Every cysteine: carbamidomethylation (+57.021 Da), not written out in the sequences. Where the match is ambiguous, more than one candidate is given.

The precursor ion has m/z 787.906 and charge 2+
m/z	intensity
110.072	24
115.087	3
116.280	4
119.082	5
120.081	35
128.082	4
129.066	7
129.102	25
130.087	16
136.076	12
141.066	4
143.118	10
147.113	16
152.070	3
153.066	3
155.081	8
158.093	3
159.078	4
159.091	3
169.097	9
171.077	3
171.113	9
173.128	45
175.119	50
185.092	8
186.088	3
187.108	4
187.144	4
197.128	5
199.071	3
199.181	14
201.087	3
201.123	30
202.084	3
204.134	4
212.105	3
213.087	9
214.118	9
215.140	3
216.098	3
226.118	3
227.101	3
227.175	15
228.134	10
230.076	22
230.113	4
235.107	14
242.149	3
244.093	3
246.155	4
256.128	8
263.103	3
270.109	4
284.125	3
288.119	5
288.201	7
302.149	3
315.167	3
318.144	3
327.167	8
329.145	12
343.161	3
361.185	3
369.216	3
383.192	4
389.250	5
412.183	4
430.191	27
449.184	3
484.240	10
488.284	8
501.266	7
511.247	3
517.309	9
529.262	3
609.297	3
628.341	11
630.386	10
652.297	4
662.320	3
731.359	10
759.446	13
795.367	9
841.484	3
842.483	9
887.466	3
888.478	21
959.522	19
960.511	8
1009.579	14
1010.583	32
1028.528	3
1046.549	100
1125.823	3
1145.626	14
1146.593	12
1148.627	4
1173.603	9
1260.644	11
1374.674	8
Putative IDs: {"SLNDVSAEELQTLR": "almost certain"}
Modifications: none | Elemental formula: C65H111N19O26 | Calculated mass: 1573.7948 Da | Intensity explained: 43% | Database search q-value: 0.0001 | Protein: LIM domain 7 (LMO7, H0ZQM6) | Location: 720-733
Annotated peaks:
158.093 → y1-17
173.128 → a2
175.119 → y1
201.123 → b2
270.109 → internal-SAE-18
288.119 → internal-SAE
288.201 → y2
315.167 → b3
329.145 → internal-NDV
343.161 → internal-LND
389.250 → y3
412.183 → b4-18
430.191 → b4
501.266 → a5
511.247 → b5-18
517.309 → y4
529.262 → b5
630.386 → y5
759.446 → y6
888.478 → y7
959.522 → y8
1028.528 → y9-18
1046.549 → y9
1145.626 → y10
1260.644 → y11
1374.674 → y12

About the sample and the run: The sample material stems from Taeniopygia guttata. Sample details: run type: fraction series; extract: RIPA buffer protein extract, SDS-PAGE in-gel tryptic digest. Protease: trypsin. MS/MS on Q Exactive, fragmentation by HCD.